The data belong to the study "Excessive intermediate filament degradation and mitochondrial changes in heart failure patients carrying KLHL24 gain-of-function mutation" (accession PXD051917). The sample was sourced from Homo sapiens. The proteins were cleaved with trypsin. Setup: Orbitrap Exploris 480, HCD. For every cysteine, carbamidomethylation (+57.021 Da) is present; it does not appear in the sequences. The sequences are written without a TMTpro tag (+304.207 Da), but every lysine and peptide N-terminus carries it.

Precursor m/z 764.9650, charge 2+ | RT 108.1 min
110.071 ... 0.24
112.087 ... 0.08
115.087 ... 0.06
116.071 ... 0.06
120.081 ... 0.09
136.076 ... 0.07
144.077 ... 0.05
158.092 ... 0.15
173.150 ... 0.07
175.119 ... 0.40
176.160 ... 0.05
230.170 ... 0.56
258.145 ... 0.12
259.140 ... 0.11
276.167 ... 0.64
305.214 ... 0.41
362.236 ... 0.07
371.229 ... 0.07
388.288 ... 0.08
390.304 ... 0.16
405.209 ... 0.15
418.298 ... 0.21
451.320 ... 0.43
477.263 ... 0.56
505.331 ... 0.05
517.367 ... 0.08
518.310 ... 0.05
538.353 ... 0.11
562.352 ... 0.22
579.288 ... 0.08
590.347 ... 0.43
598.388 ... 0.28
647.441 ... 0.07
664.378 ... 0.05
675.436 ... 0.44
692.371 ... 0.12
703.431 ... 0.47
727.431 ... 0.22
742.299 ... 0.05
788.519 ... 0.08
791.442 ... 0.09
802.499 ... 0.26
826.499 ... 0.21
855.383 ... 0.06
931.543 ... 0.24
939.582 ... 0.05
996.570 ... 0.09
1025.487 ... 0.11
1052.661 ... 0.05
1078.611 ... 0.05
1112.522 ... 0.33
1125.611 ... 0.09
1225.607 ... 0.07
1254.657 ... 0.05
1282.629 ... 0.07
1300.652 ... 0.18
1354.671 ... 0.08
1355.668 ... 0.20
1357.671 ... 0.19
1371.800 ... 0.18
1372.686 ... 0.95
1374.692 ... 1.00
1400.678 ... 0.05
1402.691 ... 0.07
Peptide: GDLIVEFK - 99%
Modifications: only the fixed ones | Formula: C59[13C]14H119N11[15N]4O19 | Error: -0.2 ppm | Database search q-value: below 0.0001 | Source protein: DnaJ homolog subfamily B member 5 (DNAJB5, O75953) | Location: 319-326 | Residues the ladder does not order: none
Peaks accounted for: Imm-F (120.081), intact tag (305.214), b1 (362.236), y1 (451.320), b2 (477.263), a3 (562.352), b3 (590.347), y2 (598.388), a4 (675.436), b4 (703.431), y3 (727.431), b5 (802.499), y4 (826.499), b6 (931.543), y5 (939.582), y6 (1052.661), b7 (1078.611)